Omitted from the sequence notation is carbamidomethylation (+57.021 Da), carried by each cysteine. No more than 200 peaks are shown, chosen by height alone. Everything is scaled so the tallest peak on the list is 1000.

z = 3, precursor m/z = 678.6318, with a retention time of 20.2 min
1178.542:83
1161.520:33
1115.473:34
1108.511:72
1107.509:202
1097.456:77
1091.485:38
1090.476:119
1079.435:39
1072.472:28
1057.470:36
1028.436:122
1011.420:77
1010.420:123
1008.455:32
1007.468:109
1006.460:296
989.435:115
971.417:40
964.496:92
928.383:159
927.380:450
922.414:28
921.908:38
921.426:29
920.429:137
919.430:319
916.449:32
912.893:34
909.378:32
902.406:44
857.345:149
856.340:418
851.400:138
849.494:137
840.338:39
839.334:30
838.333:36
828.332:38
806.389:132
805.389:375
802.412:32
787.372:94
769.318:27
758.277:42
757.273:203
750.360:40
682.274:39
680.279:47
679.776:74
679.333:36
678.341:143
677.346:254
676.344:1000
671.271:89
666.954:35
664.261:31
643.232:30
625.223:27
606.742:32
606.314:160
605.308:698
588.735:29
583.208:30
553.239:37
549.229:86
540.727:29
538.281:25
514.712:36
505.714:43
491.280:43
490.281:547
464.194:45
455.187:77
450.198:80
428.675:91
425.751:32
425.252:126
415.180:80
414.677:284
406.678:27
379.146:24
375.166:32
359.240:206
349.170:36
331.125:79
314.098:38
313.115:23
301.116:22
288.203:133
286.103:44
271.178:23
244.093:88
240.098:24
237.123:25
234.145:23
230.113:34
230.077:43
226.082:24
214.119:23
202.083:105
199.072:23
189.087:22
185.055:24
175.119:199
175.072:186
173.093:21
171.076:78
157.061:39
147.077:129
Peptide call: SSEDSHNVATSNEADMAIR
Certainty: 99%
Lower-ranked matches: n/a
PTMs: none
Chemical formula: C79H128N26O35S
Matched intensity: 78%
Bond coverage: 14 of 18
Protein's organism: Nezara viridula
Neutral mass: 2032.874 Da
Order not shown by the fragments: E3-H6
Fragment assignments: 175.119: y1 +R; 288.203: y2 +I; 359.240: y3 +A; 490.281: y4 +M; 605.308: y5 +D; 676.344: y6 +A; 805.389: y7 +E; 919.430: y8 +N; 1006.460: y9 +S; 1107.509: y10 +T; 1178.542: y11 +A; 175.072: b2 +SS; 643.232: b6; 757.273: b7 +N; 856.340: b8 +V; 428.675: b8++; 927.380: b9 +A; 464.194: b9++; 1028.436: b10 +T; 838.333: b16++; 271.178: y2-NH3; 787.372: y7-H2O; 902.406: y8-NH3; 989.435: y9-NH3; 1090.476: y10-NH3; 1161.520: y11-NH3; 921.908: y17-NH3++; 157.061: b2-H2O; 286.103: b3-H2O; 625.223: b6-H2O; 313.115: b6-H2O++; 909.378: b9-H2O; 455.187: b9-H2O++; 1010.420: b10-H2O; 505.714: b10-H2O++; 1097.456: b11-H2O; 549.229: b11-H2O++; 606.742: b12-NH3++; 147.077: a2; 171.076: int TS-H2O; 173.093: int AT; 189.087: int TS; 202.083: int SN; 214.119: int NV; 226.082: int NE-H2O; 244.093: int NE; 331.125: int SNE; 491.280: y4 isotope; 606.314: y5 isotope; 677.346: y6 isotope; 758.277: b7 isotope; 806.389: y7 isotope; 857.345: b8 isotope; 920.429: y8 isotope; 921.426: y8 2nd isotope; 922.414: y17-NH3++ isotope; 928.383: b9 isotope; 1007.468: y9 isotope; 1011.420: b10-H2O isotope; 1091.485: y10-NH3 isotope; 1108.511: y10 isotope

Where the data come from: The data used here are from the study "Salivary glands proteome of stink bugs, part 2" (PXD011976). Sampled organism(s): Nezara viridula. Recorded for this sample: material: salivary glands; sex and stage: mature female; extract: soluble protein extract, trypsin digest. The digestion used trypsin. Data acquired on Q Exactive Plus.